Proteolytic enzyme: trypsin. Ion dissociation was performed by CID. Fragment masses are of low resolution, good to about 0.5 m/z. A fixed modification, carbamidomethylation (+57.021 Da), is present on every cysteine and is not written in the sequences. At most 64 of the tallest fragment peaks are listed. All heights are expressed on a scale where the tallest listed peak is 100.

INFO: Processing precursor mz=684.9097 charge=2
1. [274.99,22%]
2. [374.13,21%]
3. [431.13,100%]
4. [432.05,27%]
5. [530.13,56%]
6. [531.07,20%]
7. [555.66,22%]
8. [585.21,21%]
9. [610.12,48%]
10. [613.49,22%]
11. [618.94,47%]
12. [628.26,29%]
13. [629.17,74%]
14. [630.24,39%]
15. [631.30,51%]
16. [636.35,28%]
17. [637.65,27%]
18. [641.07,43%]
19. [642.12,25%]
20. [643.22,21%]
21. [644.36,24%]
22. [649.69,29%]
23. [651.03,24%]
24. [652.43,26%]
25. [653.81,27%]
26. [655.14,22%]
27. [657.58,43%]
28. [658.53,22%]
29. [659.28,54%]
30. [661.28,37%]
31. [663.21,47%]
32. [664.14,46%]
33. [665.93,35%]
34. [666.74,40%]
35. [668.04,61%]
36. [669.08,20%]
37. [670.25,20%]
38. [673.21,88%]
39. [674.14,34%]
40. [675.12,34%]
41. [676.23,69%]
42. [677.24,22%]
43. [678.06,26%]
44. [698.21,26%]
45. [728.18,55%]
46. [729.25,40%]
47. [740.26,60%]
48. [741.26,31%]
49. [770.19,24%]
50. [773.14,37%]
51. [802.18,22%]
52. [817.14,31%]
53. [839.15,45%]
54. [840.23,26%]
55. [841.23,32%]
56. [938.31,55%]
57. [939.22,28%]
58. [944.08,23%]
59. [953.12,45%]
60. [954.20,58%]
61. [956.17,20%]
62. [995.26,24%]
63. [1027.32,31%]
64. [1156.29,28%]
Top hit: VLEADLVVVGVGAK
Estimated confidence: tentative, 50%
Runners-up: VLEADIVVVGVGAK [tentative, 50%]
These differ only by I and L, which have the same mass.
Peak identities for the leading candidate:
274.99  y3
374.13  y4
431.13  y5
432.05  y5 13C
530.13  y6
531.07  y6 13C
629.17  y7
630.24  y7 13C
641.07  b6
728.18  y8
740.26  b7
741.26  b7 13C
839.15  b8
840.23  b8 13C
841.23  y9
938.31  b9
939.22  b9 13C
956.17  y10
995.26  b10
1027.32  y11
1156.29  y12